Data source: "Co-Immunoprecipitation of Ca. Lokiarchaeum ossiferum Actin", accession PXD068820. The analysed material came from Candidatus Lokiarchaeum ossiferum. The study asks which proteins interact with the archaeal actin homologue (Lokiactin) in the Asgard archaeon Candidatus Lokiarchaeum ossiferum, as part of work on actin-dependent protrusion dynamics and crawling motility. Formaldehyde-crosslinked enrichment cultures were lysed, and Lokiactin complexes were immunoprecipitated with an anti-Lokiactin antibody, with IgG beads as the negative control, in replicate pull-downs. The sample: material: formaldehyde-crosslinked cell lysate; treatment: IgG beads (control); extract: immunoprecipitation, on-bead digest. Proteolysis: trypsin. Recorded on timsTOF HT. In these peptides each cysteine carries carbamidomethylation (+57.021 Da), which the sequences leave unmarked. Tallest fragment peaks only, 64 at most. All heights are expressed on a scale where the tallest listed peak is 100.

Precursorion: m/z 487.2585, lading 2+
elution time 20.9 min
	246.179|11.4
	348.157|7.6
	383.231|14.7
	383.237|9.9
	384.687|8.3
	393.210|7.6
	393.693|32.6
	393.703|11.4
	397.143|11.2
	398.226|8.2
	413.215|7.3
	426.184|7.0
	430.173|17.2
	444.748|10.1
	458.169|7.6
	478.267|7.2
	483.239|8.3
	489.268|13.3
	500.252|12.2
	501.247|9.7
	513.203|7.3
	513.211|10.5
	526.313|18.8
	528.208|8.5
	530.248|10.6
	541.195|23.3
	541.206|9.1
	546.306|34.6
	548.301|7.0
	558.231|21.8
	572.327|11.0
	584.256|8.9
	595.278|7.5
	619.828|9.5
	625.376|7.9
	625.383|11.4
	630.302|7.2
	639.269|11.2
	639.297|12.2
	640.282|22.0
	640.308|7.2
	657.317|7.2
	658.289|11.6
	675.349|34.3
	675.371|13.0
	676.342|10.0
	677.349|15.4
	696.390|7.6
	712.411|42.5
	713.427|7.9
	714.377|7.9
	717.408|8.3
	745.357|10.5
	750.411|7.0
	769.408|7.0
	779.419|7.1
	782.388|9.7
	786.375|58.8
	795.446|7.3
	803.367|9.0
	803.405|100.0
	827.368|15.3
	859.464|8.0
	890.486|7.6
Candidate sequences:
1) GLQEYHVK - 99%
Mods: none | Chemical formula: C44H68N12O13 | Error: -0.4 ppm | Cleavages seen: 5 of 7 | Protein's organism: Candidatus Lokiarchaeum | Observed mass: 972.502 Da
Peak assignments: 246.179 y2, 383.237 y3, 393.693 y6-NH3^2, 430.173 int. EYH, 546.306 y4, 558.231 int. QEYH, 675.349 y5, 786.375 y6-NH3, 803.405 y6